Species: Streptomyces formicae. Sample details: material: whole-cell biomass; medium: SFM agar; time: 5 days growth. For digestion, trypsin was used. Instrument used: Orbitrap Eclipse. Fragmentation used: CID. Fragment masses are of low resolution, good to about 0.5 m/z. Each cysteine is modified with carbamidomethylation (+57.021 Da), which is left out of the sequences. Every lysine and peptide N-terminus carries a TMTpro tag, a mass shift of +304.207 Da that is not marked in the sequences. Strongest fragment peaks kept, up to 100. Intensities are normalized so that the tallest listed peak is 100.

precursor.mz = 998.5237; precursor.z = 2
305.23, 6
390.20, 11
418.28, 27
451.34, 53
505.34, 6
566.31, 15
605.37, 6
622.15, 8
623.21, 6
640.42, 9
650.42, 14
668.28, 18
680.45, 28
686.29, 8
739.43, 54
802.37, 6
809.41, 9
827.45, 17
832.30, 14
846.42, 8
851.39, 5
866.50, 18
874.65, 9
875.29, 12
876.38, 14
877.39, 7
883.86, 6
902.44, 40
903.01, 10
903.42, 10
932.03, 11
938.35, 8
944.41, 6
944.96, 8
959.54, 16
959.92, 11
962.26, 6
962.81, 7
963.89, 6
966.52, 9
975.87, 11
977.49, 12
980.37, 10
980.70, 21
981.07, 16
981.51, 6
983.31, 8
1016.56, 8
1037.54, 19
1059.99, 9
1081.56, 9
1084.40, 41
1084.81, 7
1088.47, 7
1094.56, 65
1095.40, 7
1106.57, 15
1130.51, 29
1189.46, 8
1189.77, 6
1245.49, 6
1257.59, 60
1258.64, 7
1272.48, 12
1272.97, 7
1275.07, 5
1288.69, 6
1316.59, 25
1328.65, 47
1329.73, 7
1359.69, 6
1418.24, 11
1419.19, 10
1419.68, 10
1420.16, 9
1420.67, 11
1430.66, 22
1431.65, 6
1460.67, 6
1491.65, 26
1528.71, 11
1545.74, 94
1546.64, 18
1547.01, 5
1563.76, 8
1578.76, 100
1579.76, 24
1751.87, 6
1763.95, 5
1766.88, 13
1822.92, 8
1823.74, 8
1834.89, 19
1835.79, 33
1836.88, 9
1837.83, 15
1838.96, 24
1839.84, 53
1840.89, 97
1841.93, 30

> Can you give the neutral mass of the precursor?
Taking the proton mass 1.00728 off the m/z and then multiplying by 2 gives 1995.033 Da.

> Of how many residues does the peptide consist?
Peptide length = 12 residues.

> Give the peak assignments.
- 1578.76: y11
- 1545.74: b11
- 1094.56: y7
- 1257.59: y8
- 739.43: b4
- 451.34: y1
- 1328.65: y9
- 902.44: b5
- 1130.51: b8
- 680.45: y3
- 418.28: b1
- 1491.65: y10
- 1316.59: b9
- 1579.76: y11 iso1
- 1430.66: b10
- 1037.54: y6
- 866.50: y4
- 1546.64: b11 iso1
- 668.28: b3
- 959.54: b6
- 566.31: y2
- 650.42: b3-H2O
- 390.20: a1
- 1528.71: b11-NH3
- 980.37: y5
- 640.42: a3
- 1016.56: b7
- 1329.73: y9 iso1
- 1095.40: y7 iso1
- 1258.64: y8 iso1
- 1288.69: a9
- 505.34: b2
- 1431.65: b10 iso1

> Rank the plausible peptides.
ISYAYGGNWNDK
Probability correct: 99%